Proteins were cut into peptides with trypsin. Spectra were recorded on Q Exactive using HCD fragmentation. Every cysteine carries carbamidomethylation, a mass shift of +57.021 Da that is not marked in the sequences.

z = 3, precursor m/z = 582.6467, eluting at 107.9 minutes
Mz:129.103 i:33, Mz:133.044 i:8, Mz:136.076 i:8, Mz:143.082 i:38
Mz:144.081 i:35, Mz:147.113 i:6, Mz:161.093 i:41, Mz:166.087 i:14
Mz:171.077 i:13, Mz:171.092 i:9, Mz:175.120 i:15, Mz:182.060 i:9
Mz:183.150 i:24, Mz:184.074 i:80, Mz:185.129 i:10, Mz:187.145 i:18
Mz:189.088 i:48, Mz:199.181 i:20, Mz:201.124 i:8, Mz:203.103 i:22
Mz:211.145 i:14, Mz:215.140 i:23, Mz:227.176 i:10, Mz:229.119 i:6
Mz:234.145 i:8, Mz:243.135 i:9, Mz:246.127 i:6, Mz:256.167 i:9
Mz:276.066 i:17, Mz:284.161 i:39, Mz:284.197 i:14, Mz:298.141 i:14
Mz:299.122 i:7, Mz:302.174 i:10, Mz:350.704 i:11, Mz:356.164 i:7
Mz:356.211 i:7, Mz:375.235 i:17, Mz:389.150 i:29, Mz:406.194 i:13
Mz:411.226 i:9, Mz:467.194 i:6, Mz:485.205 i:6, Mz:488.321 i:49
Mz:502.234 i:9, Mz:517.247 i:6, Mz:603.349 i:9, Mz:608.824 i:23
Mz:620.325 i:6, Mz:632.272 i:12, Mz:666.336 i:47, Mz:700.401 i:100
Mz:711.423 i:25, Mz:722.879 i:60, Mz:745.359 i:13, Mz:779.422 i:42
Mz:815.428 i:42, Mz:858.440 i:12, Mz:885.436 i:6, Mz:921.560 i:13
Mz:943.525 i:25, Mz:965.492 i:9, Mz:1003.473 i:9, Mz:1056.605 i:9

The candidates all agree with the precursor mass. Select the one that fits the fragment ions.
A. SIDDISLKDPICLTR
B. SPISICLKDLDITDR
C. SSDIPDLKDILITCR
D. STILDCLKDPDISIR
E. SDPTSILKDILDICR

STILDCLKDPDISIR (D). In terms of matched b and y ions, the counts are 2 for A, 1 for B, 1 for C, 15 for D and 1 for E.

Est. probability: 99%
Ion assignments: [(133.044, "C(cam) immonium"), (161.093, "a2"), (171.077, "b2-18"), (175.120, "y1"), (187.145, "internal-TI-28"), (189.088, "b2"), (199.181, "internal-IL-28"), (201.124, "internal-IS"), (215.140, "internal-TI"), (227.176, "internal-IL"), (229.119, "internal-LD"), (276.066, "internal-DC"), (284.161, "b3-18"), (302.174, "b3"), (350.704, "y6^2"), (375.235, "y3"), (389.150, "internal-LDC"), (488.321, "y4"), (502.234, "internal-ILDC"), (517.247, "internal-DCLK"), (603.349, "y5"), (608.824, "y10^2"), (666.336, "y11^2"), (700.401, "y6"), (722.879, "y12^2"), (779.422, "y13^2"), (815.428, "y7"), (943.525, "y8"), (1056.605, "y9")]